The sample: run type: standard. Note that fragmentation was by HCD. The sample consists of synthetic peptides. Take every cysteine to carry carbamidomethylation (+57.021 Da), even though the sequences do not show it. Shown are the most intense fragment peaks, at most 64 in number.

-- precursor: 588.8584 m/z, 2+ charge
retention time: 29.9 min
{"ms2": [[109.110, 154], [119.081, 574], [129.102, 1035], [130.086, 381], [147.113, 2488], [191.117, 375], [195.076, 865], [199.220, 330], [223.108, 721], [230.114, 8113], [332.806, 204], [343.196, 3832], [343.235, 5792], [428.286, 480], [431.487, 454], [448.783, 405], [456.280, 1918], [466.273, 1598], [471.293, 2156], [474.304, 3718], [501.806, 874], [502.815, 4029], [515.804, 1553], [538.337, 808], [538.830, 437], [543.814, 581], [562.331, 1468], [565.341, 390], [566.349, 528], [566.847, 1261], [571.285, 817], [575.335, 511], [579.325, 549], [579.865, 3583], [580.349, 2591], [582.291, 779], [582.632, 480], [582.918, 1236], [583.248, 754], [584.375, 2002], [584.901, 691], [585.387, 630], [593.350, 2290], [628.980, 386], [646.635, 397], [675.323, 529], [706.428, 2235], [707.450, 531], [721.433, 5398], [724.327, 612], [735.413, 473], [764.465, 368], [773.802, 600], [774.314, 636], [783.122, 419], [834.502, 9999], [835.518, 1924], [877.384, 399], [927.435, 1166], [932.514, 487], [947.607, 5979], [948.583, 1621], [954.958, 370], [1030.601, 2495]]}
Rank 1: TQILHIQPVK (very high)
Elemental formula: C54H93N15O14
Calculated mass: 1175.7026 Da
Mass error: -0.3 ppm
Matched intensity: 57%
Backbone bonds with an ion: 9 of 9
Stretches of unproven order: none
Peak assignments:
m/z 129.102: y1-H2O
m/z 130.086: y1-NH3
m/z 147.113: y1
m/z 230.114: b2
m/z 343.196: b3
m/z 343.235: y3
m/z 428.286: a4
m/z 456.280: b4
m/z 466.273: b8(2+)
m/z 471.293: y4
m/z 474.304: y8(2+)
m/z 515.804: b9(2+)
m/z 538.337: y9(2+)
m/z 575.335: b5-H2O
m/z 580.349: precursor-NH3(2+)
m/z 584.375: y5
m/z 593.350: b5
m/z 706.428: b6
m/z 721.433: y6
m/z 947.607: y8
m/z 1030.601: b9